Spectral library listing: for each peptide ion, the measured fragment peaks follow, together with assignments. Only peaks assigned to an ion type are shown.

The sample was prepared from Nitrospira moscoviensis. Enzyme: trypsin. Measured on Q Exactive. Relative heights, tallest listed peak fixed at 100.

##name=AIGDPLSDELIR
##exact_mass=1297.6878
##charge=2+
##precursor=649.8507
| Mass | Rel. Int. | ion |
| ---: | ---: | ---: |
| 102.055 | 4 | imm E |
| 157.133 | 100 | a2 |
| 175.118 | 15 | y1 |
| 183.148 | 18 | int(PL-CO) |
| 185.128 | 34 | b2 |
| 201.123 | 3 | int(LS) |
| 211.143 | 10 | int(PL) |
| 215.138 | 5 | int(EL-CO) |
| 242.149 | 7 | b3 |
| 243.133 | 5 | int(EL) |
| 286.139 | 6 | int(IGD) |
| 326.172 | 3 | int(DPL) |
| 357.175 | 7 | b4 |
| 401.285 | 5 | y3 |
| 445.194 | 3 | int(LSDE) |
| 471.764 | 13 | y8++ |
| 530.328 | 13 | y4 |
| 732.385 | 18 | y6 |
| 845.461 | 11 | y7 |
| 942.518 | 78 | y8 |
| 1114.567 | 20 | y10 |
Reliability: confident, 99%

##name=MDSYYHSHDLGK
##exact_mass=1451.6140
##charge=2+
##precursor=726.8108
| Mass | Rel. Int. | ion |
| ---: | ---: | ---: |
| 104.053 | 44 | imm M |
| 110.071 | 95 | imm H |
| 129.102 | 100 | y1-H2O |
| 136.075 | 78 | imm Y |
| 147.113 | 62 | y1 |
| 186.123 | 42 | y2-H2O |
| 204.133 | 94 | y2 |
| 247.074 | 78 | b2 |
| 316.092 | 36 | b3-H2O |
| 317.218 | 56 | y3 |
| 656.337 | 45 | y6 |
| 793.388 | 49 | y7 |
Reliability: confident, 99%

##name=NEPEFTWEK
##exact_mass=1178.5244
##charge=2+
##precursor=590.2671
| Mass | Rel. Int. | ion |
| ---: | ---: | ---: |
| 84.045 | 15 | imm E-H2O |
| 84.081 | 35 | imm K-NH3 |
| 87.055 | 20 | a1 |
| 102.055 | 58 | imm E |
| 120.080 | 22 | imm F |
| 129.102 | 36 | y1-H2O |
| 130.086 | 20 | y1-NH3 |
| 147.112 | 30 | y1 |
| 159.090 | 14 | imm W |
| 216.097 | 100 | a2 |
| 226.080 | 51 | b2-H2O |
| 244.091 | 39 | b2 |
| 258.144 | 18 | y2-H2O |
| 276.154 | 16 | y2 |
| 374.168 | 18 | int(PEF) |
| 378.165 | 35 | int(EFT) |
| 462.231 | 22 | y3 |
| 468.724 | 37 | y7++ |
| 475.217 | 13 | int(PEFT) |
| 563.279 | 22 | y4 |
| 710.350 | 37 | y5 |
| 821.379 | 8 | y6-H2O |
| 936.442 | 53 | y7 |
Reliability: confident, 99%

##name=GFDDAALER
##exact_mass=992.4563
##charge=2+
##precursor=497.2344
| Mass | Rel. Int. | ion |
| ---: | ---: | ---: |
| 86.097 | 29 | imm L/I |
| 102.055 | 12 | imm E |
| 120.080 | 86 | imm F |
| 175.118 | 33 | y1 |
| 177.101 | 100 | a2 |
| 205.097 | 17 | b2 |
| 320.123 | 6 | b3 |
| 488.282 | 9 | y4 |
| 559.315 | 24 | y5 |
| 674.346 | 14 | y6 |
| 771.357 | 6 | y7-H2O |
| 789.371 | 29 | y7 |
Reliability: confident, 99%